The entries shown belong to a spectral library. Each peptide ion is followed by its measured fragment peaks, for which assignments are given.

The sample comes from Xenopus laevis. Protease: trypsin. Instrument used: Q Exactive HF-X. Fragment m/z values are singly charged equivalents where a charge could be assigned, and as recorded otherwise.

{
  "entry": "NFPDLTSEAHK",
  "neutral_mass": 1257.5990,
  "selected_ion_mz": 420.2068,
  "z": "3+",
  "moz": [101.071, 102.055, 110.071, 120.081, 129.102, 130.065, 130.086, 133.043, 147.113, 157.108, 175.086, 185.092, 197.128, 200.071, 201.123, 213.087, 213.732, 217.097, 225.123, 234.124, 246.127, 254.161, 255.165, 262.118, 266.161, 272.069, 284.172, 297.124, 301.639, 326.169, 355.208, 402.233, 403.217, 571.282, 632.325, 672.331, 785.413, 900.439, 979.482, 997.493],
  "int": [17, 13, 35, 100, 46, 24, 16, 11, 29, 13, 42, 25, 39, 10, 27, 63, 18, 32, 11, 80, 30, 18, 25, 12, 21, 10, 28, 14, 11, 18, 19, 19, 21, 42, 48, 45, 29, 43, 12, 65],
  "assignment": ["", "Imm-E", "Imm-H", "Imm-F", "y1-H2O", "", "y1-NH3", "", "y1", "", "", "internal-PD-CO", "", "", "", "internal-PD", "", "", "", "a2", "", "", "", "b2", "y2-H2O", "", "y2", "", "", "internal-PDL", "y3", "", "", "y5", "", "y6", "y7", "y8", "y9-H2O", "y9"]
}
Assignment confidence: firm

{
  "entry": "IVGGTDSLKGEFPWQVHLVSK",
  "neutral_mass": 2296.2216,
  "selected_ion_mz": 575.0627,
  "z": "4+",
  "moz": [101.071, 110.071, 120.081, 129.102, 130.065, 136.075, 139.111, 147.113, 159.092, 175.119, 185.165, 213.159, 234.145, 251.150, 256.144, 284.140, 301.630, 322.187, 333.213, 350.217, 412.199, 431.263, 446.297, 462.236, 583.355, 662.343, 682.425, 777.921, 810.480, 845.398, 863.435, 876.943, 878.489, 961.486, 974.464, 992.467, 996.563, 1091.536, 1093.611, 2085.078],
  "int": [9, 15, 52, 34, 20, 9, 5, 9, 15, 8, 100, 26, 14, 5, 10, 8, 16, 7, 5, 10, 7, 6, 13, 9, 20, 5, 24, 6, 30, 20, 5, 5, 5, 8, 12, 34, 19, 6, 51, 19],
  "assignment": ["Imm-Q", "Imm-H", "Imm-F", "y1-H2O", "", "", "", "y1", "Imm-W", "", "a2", "b2", "y2", "internal-HL", "internal-PW-CO", "internal-PW", "", "", "y3", "internal-VHL", "internal-PWQ", "", "y4", "internal-KGEF", "y5", "", "y6", "y13 2+", "y7", "", "", "", "", "", "", "", "y8", "", "y9", "y19"]
}
Assignment confidence: firm